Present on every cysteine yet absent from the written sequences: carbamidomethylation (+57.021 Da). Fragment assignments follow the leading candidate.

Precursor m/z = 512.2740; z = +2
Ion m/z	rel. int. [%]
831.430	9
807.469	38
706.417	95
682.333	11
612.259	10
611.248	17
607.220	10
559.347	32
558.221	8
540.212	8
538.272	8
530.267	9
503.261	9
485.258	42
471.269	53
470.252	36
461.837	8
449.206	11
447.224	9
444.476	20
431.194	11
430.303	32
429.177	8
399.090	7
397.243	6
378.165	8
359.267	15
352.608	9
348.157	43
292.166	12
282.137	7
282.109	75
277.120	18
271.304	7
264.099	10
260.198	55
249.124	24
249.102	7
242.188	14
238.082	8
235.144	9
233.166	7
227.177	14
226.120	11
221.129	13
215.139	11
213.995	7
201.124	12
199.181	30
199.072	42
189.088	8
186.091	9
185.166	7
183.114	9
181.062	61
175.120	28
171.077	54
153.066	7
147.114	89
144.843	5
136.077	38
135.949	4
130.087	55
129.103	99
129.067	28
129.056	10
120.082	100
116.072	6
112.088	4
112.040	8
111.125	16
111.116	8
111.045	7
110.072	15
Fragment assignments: 147.11: y1, 260.20: y2, 359.27: y3, 430.30: y4, 559.35: y5, 706.42: y6, 807.47: y7, 129.10: y1-18, 130.09: y1-17, 242.19: y2-18, 199.07: b2-18, 189.09: a2, 348.16: internal-FEA, 378.17: internal-TFE, 447.22: internal-FEAV, 449.21: internal-TFEA, 120.08: F immonium
Proposed sequence: [+42.0106]-SSTFEAVLK (confidence 99%)
Formula: C46H74N10O16 | Monoisotopic mass: 1022.5284 Da | Precursor mass error: +4.9 ppm | Intensity explained: 45% | Backbone bonds with an ion: 7 of 8 | Organism: Homo sapiens | Neutral mass: 1022.533 Da

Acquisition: Taxon: Homo sapiens. Digestion of the proteins employed trypsin. The method of fragmentation was HCD.